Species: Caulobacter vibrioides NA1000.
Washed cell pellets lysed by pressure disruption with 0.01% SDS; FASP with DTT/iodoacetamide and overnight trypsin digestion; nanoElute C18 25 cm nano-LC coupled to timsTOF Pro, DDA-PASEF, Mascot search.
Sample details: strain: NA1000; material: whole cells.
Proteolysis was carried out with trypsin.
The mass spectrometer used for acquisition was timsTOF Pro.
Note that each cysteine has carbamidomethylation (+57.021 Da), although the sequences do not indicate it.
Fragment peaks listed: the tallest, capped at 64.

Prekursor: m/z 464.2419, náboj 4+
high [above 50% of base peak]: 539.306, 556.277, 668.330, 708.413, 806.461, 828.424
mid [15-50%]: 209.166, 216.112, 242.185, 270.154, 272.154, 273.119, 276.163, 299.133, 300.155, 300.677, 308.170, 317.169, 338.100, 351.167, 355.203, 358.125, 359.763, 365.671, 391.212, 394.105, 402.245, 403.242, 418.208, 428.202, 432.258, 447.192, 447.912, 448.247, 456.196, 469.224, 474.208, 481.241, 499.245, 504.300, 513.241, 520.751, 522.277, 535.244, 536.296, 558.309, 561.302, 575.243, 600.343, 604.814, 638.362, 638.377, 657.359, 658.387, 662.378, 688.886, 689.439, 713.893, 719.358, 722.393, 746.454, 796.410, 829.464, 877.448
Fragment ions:
- 402.245: y4
- 539.306: y5
- 270.154: y5^2
- 638.377: y6
- 355.203: y7^2
- 806.461: y8
- 561.302: y15^3
- 522.277: y5-17
Rank 1: GDDLLKENYPAVHAVGR
Certainty: strong
Formula: C81H128N24O26; Taxon: Caulobacter vibrioides